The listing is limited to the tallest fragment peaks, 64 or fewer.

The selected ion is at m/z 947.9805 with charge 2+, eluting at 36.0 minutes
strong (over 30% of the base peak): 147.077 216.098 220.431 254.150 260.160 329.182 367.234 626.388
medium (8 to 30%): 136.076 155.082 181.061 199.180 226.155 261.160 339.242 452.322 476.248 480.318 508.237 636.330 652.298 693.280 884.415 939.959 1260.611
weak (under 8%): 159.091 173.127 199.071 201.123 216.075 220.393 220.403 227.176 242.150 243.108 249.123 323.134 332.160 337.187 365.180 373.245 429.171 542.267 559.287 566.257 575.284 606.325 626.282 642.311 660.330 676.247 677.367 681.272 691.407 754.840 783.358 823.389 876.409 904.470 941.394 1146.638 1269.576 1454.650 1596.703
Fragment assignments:
147.077,y1 +Q
260.160,y2 +I
373.245,y3 +L
626.388,y6 +PGV
216.098,b2 +SQ
329.182,b3 +I
476.248,b4 +F
1269.576,b11
242.150,y2-H2O
199.071,b2-NH3
559.287,b5-H2O
660.330,b6-H2O
155.082,int. PG
199.180,int. LI-CO
227.176,int. LI
243.108,int. NQ
249.123,int. FT
254.150,int. PGV
261.160,int. IF
367.234,int. PGVL
429.171,int. ADNQ
480.318,int. PGVLI
136.076,imm Y
Interpretation: SQIFTTYADNQPGVLIQ
Confidence in the match: high
Mods: none
Formula: C85H131N21O28
Precursor error: -0.4 ppm
Share of listed intensity explained: 61%
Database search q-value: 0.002
Precursor neutral mass: 1893.946 Da
Peptide ends: one end was not made by the enzyme
Residues whose order the peaks leave open: S1-Q2, T5-Q11, P12-V14

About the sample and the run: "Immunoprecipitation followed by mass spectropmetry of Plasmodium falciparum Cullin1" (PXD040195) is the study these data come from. Sample source (organism): Plasmodium falciparum 3D7. Digestion of the proteins employed trypsin. Measured on Q Exactive HF (HCD).